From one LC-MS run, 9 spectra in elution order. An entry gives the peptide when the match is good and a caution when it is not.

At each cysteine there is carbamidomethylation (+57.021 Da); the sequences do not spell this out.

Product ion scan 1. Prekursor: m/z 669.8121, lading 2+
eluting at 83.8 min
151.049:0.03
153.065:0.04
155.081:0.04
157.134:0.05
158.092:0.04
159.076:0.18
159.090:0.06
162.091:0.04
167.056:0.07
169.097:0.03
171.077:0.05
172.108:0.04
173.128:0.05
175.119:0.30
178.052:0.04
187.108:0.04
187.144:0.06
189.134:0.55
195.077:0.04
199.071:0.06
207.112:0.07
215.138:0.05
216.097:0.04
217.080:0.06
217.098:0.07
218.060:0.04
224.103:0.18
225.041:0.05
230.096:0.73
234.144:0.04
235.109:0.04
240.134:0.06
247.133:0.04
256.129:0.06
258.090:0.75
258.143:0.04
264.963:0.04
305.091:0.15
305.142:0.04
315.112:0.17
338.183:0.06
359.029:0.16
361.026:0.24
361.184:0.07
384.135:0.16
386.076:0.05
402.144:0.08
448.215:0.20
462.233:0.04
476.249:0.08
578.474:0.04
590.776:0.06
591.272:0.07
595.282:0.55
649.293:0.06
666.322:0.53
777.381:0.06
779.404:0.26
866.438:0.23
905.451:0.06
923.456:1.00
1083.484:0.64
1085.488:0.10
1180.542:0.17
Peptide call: SAPCGSLAFSGD(me)R 50%; else SAPCGSLAFSGDR(me) 40%
The fragments leave the site open.
Annotation (first sequence): y1-NH3 = 158.092; b2 = 159.076; int AP = 169.097; y1 = 175.119; int FS-CO = 207.112; int FS-H2O = 217.098; int CG = 218.060; int PC-CO = 230.096; int FS = 235.109; int GSL-H2O = 240.134; b3 = 256.129; int PC = 258.090; int GSL = 258.143; int CGS = 305.091; int PCG = 315.112; y3 = 361.184; int PCGS = 402.144; y4 = 448.215; y9++ = 462.233; y11++ = 590.776; y11++ M+1 = 591.272; y5 = 595.282; y6-NH3 = 649.293; y6 = 666.322; y7 = 779.404; y8 = 866.438; y9-H2O = 905.451; y9 = 923.456; y10 = 1083.484; y11 = 1180.542

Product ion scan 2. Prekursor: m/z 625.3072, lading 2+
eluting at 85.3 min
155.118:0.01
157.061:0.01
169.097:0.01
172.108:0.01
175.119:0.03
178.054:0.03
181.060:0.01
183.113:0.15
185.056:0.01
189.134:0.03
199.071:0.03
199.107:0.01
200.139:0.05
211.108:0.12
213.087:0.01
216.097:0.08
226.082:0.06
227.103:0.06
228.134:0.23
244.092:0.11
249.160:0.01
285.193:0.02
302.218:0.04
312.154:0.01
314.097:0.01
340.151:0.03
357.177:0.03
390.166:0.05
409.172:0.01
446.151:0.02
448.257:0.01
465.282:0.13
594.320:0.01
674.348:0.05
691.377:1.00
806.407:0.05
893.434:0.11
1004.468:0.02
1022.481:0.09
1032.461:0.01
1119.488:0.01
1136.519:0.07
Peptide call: INESDPEYLR(me) 90%
Annotation: y1-NH3 = 172.108; y1 = 189.134; int PE-CO = 199.107; a2 = 200.139; b2-NH3 = 211.108; int DP = 213.087; int NE-CO = 216.097; int NE-H2O = 226.082; int PE = 227.103; b2 = 228.134; int NE = 244.092; y2-NH3 = 285.193; y2 = 302.218; b3-NH3 = 340.151; b3 = 357.177; int PEY = 390.166; int NESD = 446.151; y3-NH3 = 448.257; y3 = 465.282; y4 = 594.320; y5-NH3 = 674.348; y5 = 691.377; y6 = 806.407; y7 = 893.434; y8-H2O = 1004.468; y8 = 1022.481; y9-NH3 = 1119.488; y9 = 1136.519

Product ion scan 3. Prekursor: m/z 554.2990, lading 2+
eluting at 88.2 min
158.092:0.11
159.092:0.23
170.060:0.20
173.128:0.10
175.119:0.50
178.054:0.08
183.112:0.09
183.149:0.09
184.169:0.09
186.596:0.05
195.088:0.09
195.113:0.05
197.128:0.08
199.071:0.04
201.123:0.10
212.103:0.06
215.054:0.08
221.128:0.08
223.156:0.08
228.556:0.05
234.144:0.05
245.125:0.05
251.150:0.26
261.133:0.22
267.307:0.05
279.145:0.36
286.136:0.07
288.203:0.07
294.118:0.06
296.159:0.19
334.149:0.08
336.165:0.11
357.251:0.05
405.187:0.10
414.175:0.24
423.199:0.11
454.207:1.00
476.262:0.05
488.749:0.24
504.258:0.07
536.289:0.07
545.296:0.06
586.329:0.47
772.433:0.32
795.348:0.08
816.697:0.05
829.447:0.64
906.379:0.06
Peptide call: (fo)-LHGSVPNLSR 85%; else something else 15%
Annotation: y1-NH3 = 158.092; int LS-CO = 173.128; y1 = 175.119; int LS-H2O = 183.112; int HG = 195.088; int VP = 197.128; int LS = 201.123; int PN = 212.103; y2-NH3 = 245.125; a2 = 251.150; b2-H2O = 261.133; b2 = 279.145; b3 = 336.165; b4-H2O = 405.187; b4 = 423.199; b5-H2O = 504.258; prec-H2O++ = 545.296; y5 = 586.329; y7 = 772.433; y8 = 829.447

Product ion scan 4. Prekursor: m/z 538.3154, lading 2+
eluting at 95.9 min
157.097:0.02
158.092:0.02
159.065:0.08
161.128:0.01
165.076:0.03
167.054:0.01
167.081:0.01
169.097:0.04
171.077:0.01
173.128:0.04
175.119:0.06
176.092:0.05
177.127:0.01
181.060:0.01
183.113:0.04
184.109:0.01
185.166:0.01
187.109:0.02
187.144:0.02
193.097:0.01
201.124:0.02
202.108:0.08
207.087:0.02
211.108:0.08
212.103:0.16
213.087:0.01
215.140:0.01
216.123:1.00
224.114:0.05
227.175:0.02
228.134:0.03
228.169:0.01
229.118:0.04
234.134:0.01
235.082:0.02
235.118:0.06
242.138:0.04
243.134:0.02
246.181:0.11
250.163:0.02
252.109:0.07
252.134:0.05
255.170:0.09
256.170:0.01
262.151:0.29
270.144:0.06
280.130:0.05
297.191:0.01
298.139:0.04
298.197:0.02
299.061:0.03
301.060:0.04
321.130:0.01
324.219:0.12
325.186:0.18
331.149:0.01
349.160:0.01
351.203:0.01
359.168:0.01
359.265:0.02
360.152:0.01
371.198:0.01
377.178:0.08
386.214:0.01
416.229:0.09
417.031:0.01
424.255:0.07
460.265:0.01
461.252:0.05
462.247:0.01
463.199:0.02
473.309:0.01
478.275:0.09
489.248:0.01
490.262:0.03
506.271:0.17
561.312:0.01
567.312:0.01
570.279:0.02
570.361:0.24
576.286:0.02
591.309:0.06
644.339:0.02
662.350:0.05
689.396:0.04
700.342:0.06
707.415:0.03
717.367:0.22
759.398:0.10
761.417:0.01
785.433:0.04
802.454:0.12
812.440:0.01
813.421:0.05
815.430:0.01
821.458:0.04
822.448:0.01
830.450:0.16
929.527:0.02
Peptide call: (fo)-ILNHPNIVK 85%; else something else 15%
Annotation: a2 = 227.175; y2-H2O = 228.169; y2 = 246.181; b2 = 255.170; int PNI = 325.186; int NHP = 349.160; b3-H2O = 351.203; y3 = 359.265; int PNIV = 424.255; int LNHP = 462.247; y4 = 473.309; a4 = 478.275; b4-NH3 = 489.248; b4 = 506.271; y5 = 570.361; b6-NH3 = 700.342; y6 = 707.415; b6 = 717.367; a7 = 802.454; b7-H2O = 812.440; b7-NH3 = 813.421; y7 = 821.458; b7 = 830.450; b8 = 929.527

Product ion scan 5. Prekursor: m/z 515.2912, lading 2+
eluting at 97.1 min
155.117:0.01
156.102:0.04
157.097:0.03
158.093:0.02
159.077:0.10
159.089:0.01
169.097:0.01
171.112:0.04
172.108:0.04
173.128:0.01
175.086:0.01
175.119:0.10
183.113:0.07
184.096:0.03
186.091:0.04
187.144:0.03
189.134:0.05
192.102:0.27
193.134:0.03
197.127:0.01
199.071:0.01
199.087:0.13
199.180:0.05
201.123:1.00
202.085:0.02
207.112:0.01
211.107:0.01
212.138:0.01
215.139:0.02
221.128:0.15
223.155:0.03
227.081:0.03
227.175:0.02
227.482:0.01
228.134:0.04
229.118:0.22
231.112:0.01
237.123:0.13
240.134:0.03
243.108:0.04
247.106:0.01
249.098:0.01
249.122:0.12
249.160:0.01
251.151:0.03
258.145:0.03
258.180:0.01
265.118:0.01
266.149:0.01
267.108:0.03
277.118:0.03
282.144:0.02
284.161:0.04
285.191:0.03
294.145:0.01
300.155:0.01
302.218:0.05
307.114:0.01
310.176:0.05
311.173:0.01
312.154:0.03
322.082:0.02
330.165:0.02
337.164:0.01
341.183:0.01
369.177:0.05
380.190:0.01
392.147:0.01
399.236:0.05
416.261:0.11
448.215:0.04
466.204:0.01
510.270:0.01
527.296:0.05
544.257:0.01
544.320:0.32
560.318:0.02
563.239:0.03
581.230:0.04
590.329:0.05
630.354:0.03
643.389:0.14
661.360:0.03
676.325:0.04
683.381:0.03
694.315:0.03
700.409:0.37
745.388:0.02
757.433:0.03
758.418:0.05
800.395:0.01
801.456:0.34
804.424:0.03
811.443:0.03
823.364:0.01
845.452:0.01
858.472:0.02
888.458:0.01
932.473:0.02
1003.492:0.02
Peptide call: DLTGVQNLR(me) 90%
Annotation: int GV = 157.097; int TG = 159.077; y1-NH3 = 172.108; int LT-CO = 187.144; y1 = 189.134; int LT-H2O = 197.127; a2 = 201.123; b2-H2O = 211.107; int LT = 215.139; int VQ = 228.134; b2 = 229.118; int TGV-H2O = 240.134; int QN = 243.108; int TGV = 258.145; y2-NH3 = 285.191; y2 = 302.218; b3-H2O = 312.154; b3 = 330.165; b4-H2O = 369.177; y3-NH3 = 399.236; y3 = 416.261; y4-NH3 = 527.296; y4 = 544.320; y5 = 643.389; y6-NH3 = 683.381; y6 = 700.409; y7 = 801.456

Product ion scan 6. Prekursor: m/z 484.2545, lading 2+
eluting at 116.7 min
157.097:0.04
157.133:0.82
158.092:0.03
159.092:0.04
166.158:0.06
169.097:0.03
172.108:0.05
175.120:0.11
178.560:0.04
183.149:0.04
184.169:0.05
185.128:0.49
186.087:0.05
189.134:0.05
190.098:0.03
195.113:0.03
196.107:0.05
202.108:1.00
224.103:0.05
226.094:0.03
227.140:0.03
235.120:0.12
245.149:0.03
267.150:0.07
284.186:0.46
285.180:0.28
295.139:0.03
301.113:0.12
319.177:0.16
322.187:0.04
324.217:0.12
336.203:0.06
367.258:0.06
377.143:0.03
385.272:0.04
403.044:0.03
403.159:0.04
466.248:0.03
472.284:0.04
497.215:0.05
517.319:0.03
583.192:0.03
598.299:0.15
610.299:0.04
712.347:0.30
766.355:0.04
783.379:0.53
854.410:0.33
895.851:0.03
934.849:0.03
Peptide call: not identified

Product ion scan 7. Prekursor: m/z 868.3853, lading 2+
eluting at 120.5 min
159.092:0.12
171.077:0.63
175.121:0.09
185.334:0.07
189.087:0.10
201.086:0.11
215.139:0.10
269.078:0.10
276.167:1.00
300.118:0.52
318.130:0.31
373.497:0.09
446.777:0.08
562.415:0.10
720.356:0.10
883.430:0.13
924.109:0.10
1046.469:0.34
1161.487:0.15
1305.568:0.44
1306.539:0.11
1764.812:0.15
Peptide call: STELGSDYYELSDSR(me) 75%; else something else 25%
Annotation: b2-H2O = 171.077; b2 = 189.087; y2 = 276.167; b3-H2O = 300.118; b3 = 318.130; y6 = 720.356; y7 = 883.430; y8 = 1046.469; y9 = 1161.487; y11 = 1305.568

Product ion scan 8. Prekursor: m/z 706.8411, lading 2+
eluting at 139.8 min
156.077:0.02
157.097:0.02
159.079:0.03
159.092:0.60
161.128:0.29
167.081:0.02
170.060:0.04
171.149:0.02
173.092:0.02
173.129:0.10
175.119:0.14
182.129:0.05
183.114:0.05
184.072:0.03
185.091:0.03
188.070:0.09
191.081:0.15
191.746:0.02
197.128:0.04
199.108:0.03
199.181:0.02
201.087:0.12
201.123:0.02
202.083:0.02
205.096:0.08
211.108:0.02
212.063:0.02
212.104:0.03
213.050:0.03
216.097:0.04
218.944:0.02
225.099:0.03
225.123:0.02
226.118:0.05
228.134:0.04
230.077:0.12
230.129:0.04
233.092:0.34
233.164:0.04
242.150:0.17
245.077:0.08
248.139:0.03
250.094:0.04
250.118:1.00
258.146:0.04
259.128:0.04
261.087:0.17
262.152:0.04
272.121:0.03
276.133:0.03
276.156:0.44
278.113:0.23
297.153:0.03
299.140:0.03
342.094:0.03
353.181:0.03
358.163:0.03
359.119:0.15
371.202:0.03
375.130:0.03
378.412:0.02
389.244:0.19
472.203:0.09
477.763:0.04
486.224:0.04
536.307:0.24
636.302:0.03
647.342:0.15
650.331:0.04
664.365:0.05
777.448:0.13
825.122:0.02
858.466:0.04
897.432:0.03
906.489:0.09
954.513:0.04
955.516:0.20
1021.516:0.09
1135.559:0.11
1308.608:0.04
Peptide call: none found

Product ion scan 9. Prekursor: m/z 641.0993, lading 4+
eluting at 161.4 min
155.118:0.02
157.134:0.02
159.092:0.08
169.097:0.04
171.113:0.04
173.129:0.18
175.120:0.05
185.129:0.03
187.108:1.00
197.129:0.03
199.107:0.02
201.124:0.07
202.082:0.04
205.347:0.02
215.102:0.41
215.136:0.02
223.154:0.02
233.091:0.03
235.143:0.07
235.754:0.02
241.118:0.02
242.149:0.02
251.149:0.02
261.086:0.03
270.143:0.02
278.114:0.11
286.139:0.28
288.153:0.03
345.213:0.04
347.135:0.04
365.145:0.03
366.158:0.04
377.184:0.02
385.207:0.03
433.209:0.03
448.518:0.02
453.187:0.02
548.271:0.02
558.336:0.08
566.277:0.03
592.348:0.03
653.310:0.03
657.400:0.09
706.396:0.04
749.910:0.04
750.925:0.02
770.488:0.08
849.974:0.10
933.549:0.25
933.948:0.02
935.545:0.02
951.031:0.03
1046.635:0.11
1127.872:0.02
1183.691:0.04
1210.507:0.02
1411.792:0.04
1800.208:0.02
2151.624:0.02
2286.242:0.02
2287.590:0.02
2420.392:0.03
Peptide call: DVAVYNSISLSPMHIYIVGRPTK as its M+1 isotope 95%
Annotation: int VA = 171.113; int SI-CO = 173.129; a2 = 187.108; int PT = 199.107; int SI = 201.124; int NS = 202.082; b2 = 215.102; int HI-CO = 223.154; int HI = 251.149; int SIS-H2O = 270.143; int YN = 278.114; b3 = 286.139; int SIS = 288.153; y3 = 345.213; int YNS-H2O = 347.135; int YNS = 365.145; int PMH = 366.158; int VYN = 377.184; b4 = 385.207; int SPMH = 453.187; b5 = 548.271; y5 = 558.336; y10++ = 592.348; y6 = 657.400; y12++ = 706.396; y13++ = 749.910; y7 = 770.488; y15++ = 849.974; y8 = 933.549; y9 = 1046.635; y10 = 1183.691; y12 = 1411.792

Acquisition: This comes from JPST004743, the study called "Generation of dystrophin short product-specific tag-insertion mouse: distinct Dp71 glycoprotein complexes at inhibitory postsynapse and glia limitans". The sample was sourced from Mus musculus. Protein cleavage by trypsin. Instrument: Q Exactive; fragmentation: HCD.